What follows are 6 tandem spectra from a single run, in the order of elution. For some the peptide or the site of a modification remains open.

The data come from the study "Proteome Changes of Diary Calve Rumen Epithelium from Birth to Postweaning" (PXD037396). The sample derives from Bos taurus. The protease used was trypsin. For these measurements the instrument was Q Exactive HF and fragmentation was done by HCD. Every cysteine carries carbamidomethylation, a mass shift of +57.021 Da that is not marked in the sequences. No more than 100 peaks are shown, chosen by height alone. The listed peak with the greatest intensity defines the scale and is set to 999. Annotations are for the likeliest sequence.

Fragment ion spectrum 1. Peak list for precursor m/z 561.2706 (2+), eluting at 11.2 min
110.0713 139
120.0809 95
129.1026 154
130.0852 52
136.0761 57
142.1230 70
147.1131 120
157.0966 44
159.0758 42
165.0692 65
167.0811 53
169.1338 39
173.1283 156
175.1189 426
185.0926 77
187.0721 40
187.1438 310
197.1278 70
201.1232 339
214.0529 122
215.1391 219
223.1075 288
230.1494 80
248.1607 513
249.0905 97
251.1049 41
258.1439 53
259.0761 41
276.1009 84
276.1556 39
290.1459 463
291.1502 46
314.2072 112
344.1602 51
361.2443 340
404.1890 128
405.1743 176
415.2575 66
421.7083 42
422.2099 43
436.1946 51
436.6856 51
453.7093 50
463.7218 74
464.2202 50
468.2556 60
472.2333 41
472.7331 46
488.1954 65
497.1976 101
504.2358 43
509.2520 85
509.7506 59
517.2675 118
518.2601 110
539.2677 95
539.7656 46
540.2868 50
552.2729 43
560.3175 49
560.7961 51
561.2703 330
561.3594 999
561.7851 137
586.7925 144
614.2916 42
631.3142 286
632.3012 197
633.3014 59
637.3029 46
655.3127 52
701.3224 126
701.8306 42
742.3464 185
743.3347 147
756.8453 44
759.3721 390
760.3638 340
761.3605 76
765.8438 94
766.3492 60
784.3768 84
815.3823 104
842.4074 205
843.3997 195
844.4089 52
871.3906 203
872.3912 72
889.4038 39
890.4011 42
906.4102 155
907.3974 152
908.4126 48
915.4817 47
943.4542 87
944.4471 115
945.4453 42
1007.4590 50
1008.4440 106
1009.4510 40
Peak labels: 175.1189 y1, 187.1438 a2, 197.1278 b2-H2O, 215.1391 b2, 290.1459 y2, 291.1502 y2 isotope, 344.1602 b3-H2O, 404.1890 y3, 421.7083 y7-CH4SO++, 422.2099 y7-CH4SO++ isotope, 453.7093 y7++, 472.2333 y8-CH4SO++, 472.7331 y8-CH4SO++ isotope, 504.2358 y8++, 517.2675 y4, 614.2916 y5-NH3, 631.3142 y5, 742.3464 y6-NH3, 759.3721 y6, 842.4074 y7-CH4SO, 906.4102 y7, 943.4542 y8-CH4SO, 1007.4590 y8
Call: LTM(ox)QNLNDR selected as M+1, 65%; alternatively LTM(ox)QNLN(deam)DR, 15%; alternatively LTM(ox)QN(deam)LNDR, 5%; alternatively something else, 15%

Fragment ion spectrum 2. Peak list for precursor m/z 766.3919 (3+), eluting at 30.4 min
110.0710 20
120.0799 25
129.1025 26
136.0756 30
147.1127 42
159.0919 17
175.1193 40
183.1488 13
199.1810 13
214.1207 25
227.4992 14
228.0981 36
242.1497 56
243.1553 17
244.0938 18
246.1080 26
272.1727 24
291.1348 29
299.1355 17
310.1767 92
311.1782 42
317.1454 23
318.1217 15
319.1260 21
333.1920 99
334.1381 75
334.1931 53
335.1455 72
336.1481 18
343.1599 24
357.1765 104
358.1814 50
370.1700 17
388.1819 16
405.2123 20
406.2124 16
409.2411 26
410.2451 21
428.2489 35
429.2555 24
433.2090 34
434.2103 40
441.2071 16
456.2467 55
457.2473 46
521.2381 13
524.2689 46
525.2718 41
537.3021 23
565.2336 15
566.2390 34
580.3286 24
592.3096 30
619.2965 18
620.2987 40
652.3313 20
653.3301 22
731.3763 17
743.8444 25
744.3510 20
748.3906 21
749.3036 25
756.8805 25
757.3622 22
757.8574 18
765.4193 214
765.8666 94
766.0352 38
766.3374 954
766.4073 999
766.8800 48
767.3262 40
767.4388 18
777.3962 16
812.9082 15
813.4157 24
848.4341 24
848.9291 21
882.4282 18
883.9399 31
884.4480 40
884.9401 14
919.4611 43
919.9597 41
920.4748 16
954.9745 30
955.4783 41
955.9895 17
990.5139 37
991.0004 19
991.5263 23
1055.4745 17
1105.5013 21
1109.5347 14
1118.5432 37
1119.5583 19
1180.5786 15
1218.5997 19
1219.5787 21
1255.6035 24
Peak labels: 110.0710 immonium H, 129.1025 y1-H2O, 136.0756 immonium Y, 147.1127 y1, 228.0981 b3-H2O, 246.1080 b3, 299.1355 b4-H2O, 310.1767 y2, 311.1782 y2 isotope, 317.1454 b4, 343.1599 internal N(deam)GGL, 370.1700 b5-H2O, 388.1819 b5, 433.2090 y8-NH3++, 441.2071 b6-H2O, 537.3021 y5, 619.2965 y11-H2O++, 652.3313 y6, 653.3301 y6 isotope, 777.3962 y14++, 812.9082 y15++, 813.4157 y15++ isotope, 848.4341 y16++, 848.9291 y16++ isotope, 882.4282 y8, 883.9399 y17++, 884.4480 y17++ isotope, 919.4611 y18++, 919.9597 y18++ isotope, 954.9745 y19++, 955.4783 y19++ isotope, 990.5139 y20++, 1118.5432 y10, 1255.6035 y11
Call: SSAAAAAAAAGQIHHVTEN(deam)GGLYK selected as M+1, 90%
Chemical formula: C98H154N30O34; Calculated mass: 2295.1244 Da; Matched intensity: 19%

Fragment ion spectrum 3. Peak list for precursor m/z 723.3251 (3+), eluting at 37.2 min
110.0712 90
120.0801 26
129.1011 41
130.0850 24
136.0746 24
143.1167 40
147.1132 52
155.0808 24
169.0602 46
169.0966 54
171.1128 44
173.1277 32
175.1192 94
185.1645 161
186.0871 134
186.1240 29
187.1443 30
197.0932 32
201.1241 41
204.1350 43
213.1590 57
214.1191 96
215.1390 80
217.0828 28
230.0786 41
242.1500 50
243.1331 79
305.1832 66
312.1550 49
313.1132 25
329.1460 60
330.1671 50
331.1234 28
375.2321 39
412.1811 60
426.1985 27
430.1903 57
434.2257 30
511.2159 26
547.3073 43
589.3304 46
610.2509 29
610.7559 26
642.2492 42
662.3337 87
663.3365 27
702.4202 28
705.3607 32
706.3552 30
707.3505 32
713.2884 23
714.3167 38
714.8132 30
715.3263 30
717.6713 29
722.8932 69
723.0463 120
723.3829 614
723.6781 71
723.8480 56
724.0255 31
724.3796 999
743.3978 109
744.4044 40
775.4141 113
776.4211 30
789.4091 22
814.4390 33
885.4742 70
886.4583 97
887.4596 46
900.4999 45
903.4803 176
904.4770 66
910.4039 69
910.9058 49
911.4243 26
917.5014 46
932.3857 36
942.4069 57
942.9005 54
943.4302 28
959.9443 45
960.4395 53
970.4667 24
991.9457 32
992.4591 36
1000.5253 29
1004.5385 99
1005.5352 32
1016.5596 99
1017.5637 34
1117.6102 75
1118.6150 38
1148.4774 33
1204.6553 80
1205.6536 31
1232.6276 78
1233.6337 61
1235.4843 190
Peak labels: 169.0602 b2-NH3, 175.1192 y1, 186.0871 b2, 375.2321 y3, 511.2159 b6-NH3, 589.3304 y5, 743.3978 y7, 744.4044 y7 isotope, 814.4390 y8, 885.4742 y9, 910.4039 y18-CH4SO++, 910.9058 y18-CH4SO++ isotope, 942.4069 y18++, 942.9005 y18++ isotope, 959.9443 y19-CH4SO++, 960.4395 y19-CH4SO++ isotope, 991.9457 y19++
Call: GQVGGEINVEM(ox)DAAPGVDLSR with a calcium ion in place of two protons (+37.947 Da) (unlocalised), 40%; alternatively something else, 60%

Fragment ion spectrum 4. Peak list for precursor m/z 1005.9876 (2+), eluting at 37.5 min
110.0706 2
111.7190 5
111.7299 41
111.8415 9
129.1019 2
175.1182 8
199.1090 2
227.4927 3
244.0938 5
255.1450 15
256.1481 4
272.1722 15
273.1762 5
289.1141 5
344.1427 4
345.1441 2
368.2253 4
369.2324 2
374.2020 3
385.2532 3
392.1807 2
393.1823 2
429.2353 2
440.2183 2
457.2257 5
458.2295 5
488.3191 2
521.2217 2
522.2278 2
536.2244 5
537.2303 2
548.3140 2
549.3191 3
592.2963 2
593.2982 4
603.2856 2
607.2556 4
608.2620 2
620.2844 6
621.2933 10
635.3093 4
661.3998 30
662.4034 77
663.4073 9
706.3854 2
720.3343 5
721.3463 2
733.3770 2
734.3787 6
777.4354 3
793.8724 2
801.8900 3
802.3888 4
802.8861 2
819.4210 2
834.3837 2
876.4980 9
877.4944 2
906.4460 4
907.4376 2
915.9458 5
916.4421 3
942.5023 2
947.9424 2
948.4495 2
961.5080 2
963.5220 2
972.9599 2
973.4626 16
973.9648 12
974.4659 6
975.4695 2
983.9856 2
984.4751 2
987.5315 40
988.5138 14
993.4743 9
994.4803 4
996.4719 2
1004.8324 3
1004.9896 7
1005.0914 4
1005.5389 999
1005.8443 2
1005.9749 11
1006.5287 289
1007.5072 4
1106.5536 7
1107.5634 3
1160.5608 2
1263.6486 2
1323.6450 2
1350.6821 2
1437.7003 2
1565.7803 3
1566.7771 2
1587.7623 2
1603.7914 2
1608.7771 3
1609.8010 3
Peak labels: 175.1182 y1, 289.1141 b4, 536.2244 y5, 537.2303 y5 isotope, 607.2556 y6, 608.2620 y6 isotope, 720.3343 y7, 802.3888 y8-NH3, 819.4210 y8, 906.4460 y9, 993.4743 y10, 994.4803 y10 isotope, 996.4719 p-NH3++, 1004.9896 p++, 1106.5536 y11, 1107.5634 y11 isotope
Call: SSGGIGGGSSRISSVLAGGSCR selected as M+2, 90%
Chemical formula: C78H137N29O31S; Calculated mass: 2007.9756 Da; Matched intensity: 4%

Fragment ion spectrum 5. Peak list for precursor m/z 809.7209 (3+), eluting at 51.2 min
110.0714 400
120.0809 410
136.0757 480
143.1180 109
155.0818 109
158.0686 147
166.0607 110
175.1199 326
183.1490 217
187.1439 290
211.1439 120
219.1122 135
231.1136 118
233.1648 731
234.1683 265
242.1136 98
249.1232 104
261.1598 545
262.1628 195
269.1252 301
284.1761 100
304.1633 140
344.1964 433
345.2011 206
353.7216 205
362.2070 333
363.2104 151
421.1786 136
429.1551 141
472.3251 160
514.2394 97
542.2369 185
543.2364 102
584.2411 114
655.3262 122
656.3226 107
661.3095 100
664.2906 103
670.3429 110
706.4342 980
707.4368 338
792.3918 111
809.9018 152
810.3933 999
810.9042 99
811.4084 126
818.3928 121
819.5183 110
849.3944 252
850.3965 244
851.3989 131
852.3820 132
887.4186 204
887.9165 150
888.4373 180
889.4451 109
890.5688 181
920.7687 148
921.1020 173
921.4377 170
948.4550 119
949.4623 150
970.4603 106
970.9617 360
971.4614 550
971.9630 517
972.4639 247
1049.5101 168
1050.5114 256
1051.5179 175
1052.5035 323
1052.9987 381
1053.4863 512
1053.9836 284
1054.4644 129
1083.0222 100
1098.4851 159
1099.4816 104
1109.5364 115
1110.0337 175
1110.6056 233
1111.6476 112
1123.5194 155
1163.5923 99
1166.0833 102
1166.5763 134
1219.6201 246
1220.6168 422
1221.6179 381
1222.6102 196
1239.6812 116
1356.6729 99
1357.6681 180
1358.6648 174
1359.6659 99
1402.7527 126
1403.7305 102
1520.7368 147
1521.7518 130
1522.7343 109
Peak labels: -
Call: unassigned

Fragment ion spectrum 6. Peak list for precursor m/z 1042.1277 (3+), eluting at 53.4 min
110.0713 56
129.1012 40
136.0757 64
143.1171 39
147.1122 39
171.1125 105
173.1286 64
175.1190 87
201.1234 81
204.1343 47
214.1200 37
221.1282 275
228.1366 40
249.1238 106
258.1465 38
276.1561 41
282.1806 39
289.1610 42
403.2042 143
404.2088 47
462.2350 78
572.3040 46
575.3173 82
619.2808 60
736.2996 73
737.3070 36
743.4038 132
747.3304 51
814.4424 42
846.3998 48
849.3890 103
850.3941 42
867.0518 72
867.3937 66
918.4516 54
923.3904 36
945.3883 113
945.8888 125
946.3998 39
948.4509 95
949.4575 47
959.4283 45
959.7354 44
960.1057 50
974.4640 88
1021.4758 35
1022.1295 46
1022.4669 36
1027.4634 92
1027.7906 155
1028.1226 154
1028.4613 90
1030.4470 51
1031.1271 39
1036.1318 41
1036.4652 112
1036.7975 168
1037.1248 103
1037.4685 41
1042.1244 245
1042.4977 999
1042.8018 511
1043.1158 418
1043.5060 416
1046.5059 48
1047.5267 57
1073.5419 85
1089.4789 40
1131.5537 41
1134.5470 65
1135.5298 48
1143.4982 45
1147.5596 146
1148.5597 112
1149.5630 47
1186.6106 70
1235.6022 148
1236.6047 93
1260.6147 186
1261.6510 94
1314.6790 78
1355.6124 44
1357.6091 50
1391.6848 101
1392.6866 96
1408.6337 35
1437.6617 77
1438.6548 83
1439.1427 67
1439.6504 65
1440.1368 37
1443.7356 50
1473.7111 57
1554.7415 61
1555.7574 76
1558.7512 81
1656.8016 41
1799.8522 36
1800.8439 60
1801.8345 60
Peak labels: 110.0713 immonium H, 136.0757 immonium Y, 175.1190 y1, 221.1282 a2, 249.1238 b2, 289.1610 y2, 403.2042 y3, 404.2088 y3 isotope, 736.2996 y6, 737.3070 y6 isotope, 849.3890 y7, 850.3941 y7 isotope, 945.3883 b16++, 945.8888 b16++ isotope, 948.4509 y8, 949.4575 y8 isotope, 959.4283 y25+++, 1021.4758 b9-H2O, 1036.1318 p-H2O+++, 1036.4652 p-NH3+++, 1036.7975 p-NH3+++ isotope, 1037.1248 p-NH3+++ 2nd isotope, 1037.4685 p-NH3+++ 3rd isotope, 1042.1244 p+++, 1047.5267 y9, 1134.5470 y10, 1235.6022 y11, 1236.6047 y11 isotope, 1438.6548 y25++
Call: TFYDAELAQMQTHISDTSVVLSMDNNR with a calcium ion in place of two protons (+37.947 Da) (unlocalised), 90%